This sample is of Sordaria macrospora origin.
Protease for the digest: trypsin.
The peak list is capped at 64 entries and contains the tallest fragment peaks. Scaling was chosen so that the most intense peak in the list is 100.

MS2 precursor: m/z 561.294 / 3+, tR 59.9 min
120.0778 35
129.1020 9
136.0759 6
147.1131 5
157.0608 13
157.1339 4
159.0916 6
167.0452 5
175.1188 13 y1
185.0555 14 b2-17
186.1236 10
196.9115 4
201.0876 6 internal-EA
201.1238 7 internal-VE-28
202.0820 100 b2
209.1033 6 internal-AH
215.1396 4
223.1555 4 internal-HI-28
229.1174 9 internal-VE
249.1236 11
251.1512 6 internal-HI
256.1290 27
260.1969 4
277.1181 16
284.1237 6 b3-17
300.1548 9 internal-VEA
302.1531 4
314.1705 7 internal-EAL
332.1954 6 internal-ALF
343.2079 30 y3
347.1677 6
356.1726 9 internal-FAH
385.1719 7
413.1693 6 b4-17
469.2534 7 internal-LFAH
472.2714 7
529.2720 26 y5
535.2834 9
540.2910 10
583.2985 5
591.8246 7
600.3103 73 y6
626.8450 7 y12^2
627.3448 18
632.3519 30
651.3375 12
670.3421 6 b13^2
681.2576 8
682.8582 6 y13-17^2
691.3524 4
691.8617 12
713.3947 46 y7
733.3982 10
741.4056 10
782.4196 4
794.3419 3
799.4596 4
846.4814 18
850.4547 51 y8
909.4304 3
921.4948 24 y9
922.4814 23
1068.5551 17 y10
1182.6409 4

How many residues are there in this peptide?
It contains 16 residues.

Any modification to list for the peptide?
Modifications to report: none.

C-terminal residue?
Arginine (R)

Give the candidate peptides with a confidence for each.
1. SNVEALFAHIAGEPAR - very strong

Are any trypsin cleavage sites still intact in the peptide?
None.

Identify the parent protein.
Uncharacterized protein (SMACR_06714, A0A8S8ZWE7), residues 534 to 549.

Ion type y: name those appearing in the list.
y1, y3, y5, y6, y7, y8, y9, y10 and y12.

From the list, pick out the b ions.
b2 and b13.